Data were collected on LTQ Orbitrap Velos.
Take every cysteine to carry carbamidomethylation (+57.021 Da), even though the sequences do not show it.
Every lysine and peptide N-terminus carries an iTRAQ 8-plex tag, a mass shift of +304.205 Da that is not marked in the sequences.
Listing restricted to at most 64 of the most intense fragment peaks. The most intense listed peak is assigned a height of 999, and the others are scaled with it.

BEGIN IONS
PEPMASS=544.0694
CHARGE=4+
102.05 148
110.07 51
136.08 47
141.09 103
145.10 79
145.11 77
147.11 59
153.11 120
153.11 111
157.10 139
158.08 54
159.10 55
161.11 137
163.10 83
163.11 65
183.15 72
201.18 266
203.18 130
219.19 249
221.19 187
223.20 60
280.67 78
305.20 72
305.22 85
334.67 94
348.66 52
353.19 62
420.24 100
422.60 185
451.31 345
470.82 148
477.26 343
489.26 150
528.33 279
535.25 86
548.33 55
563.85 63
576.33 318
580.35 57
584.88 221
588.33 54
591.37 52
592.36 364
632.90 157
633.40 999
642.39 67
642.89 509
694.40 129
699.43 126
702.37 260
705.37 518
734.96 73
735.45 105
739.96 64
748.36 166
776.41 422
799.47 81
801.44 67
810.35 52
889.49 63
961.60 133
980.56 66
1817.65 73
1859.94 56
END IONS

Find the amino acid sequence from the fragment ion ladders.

With m/z 544.0694 and charge 4+, the precursor has a neutral mass of 2172.248 Da.

Starting from water plus a proton (19.018), the y series reads from the C-terminus:
y1 451.31: +432.29 = K(+304.21)
y2 580.35: +129.04 = E
y3 694.40: +114.05 = N
Whole peptide (MH+) minus the last y ion: 1478.86 = a stretch that the mass alone does not identify

In the b series, reading runs from the N-terminus and begins at a proton (1.007):
b1 420.24: +419.23 = D with the terminal +304.21
b2 477.26: +57.02 = G
b3 576.33: +99.07 = V
b4 705.37: +129.04 = E
b5 776.41: +71.04 = A
b6 889.49: +113.08 = L/I

Between the cleavages of b 889.49 and y 694.40, by the precursor mass: 590.37 = a stretch that the mass alone does not identify

Reading, N- to C-terminus: DGVEAL[gap 590.37]NEK (unresolved stretches are given as masses). Each L may be isoleucine.

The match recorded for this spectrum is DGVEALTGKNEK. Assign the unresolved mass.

TGK[+304.2054] accounts for the 590.37 gap (calc. 590.369).
Its calculated mass is 2172.252 Da, and the precursor gives 2172.248.

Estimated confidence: 99%
Fragment ions: 102.05: immonium E; 305.22: whole tag; 420.24: b1; 451.31: y1; 477.26: b2; 548.33: a3; 563.85: y4²⁺; 576.33: b3; 580.35: y2; 591.37: internal TGK; 592.36: y5²⁺; 642.89: y6²⁺; 694.40: y3; 699.43: y7²⁺; 705.37: b4; 734.96: y8²⁺; 735.45: y8²⁺ iso1; 776.41: b5; 799.47: y9²⁺; 889.49: b6